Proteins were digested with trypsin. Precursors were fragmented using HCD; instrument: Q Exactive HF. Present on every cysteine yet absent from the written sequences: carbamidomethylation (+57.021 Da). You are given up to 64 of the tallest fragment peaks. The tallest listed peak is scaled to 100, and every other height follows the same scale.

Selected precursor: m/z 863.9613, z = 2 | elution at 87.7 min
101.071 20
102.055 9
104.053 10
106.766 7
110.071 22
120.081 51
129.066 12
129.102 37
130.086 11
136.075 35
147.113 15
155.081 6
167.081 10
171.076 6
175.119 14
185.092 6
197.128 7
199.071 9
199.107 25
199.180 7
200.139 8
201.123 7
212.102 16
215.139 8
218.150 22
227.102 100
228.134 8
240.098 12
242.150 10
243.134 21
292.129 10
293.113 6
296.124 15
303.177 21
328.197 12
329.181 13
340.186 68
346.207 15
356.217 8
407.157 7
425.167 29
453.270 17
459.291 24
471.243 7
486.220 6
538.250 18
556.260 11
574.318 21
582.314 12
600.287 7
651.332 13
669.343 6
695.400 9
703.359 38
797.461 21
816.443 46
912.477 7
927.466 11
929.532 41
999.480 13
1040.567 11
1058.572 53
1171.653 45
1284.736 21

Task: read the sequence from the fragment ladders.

For the precursor at m/z 863.9613 in charge state 2+, the neutral mass is 1725.908 Da.

Take water plus a proton (19.018) as the start and read the y series from the C-terminus:
y1 147.113: +128.095 = K
y2 218.150: +71.037 = A
y3 346.207: +128.057 = Q
y4 459.291: +113.084 = L/I
y5 574.318: +115.027 = D
y6 703.359: +129.041 = E
y7 816.443: +113.084 = L/I
y8 929.532: +113.089 = L/I
y9 1058.572: +129.040 = E
y10 1171.653: +113.081 = L/I
y11 1284.736: +113.083 = L/I
Beyond the last y ion, up to the whole peptide (MH+): 442.18 = an unassigned stretch

b series from the N-terminal end, starting value H+ (1.007):
b 556.260: +555.253 = an unassigned stretch
b 669.343: +113.083 = L/I

What the steps support is [442.18 Da]LLELLEDLQAK; they leave the rest open. L stands for leucine or isoleucine, which have the same mass.

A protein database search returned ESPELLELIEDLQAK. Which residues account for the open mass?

442.18 = ESPE (calculated 442.170)
Peptide mass: 1725.904 Da (calculated).

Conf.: 99%
Explained peaks: internal-PE = 227.10; internal-PEL = 340.19; y9 = 1058.57; y7 = 816.44; y10 = 1171.65; y8 = 929.53; y6 = 703.36; y1-H2O = 129.10; b4-H2O = 425.17; internal-PE-CO = 199.11; y4 = 459.29; y2 = 218.15; y11 = 1284.74; internal-EL = 243.13; y5 = 574.32; immonium Q = 101.07; b5-H2O = 538.25; internal-PELL = 453.27; b3-H2O = 296.12; y1 = 147.11; y3 = 346.21; y3-NH3 = 329.18; b6-H2O = 651.33; y3-H2O = 328.20; internal-PELLE = 582.31; y1-NH3 = 130.09; y9-H2O = 1040.57; b5 = 556.26; internal-LQ = 242.15; internal-SP-H2O = 167.08; b2-H2O = 199.07; internal-PELLEL = 695.40; a1 = 102.06; internal-EL-CO = 215.14; y2-H2O = 200.14; internal-ELL = 356.22; internal-LIED = 471.24; y2-NH3 = 201.12; b6 = 669.34; internal-SP = 185.09; internal-EDLQ = 486.22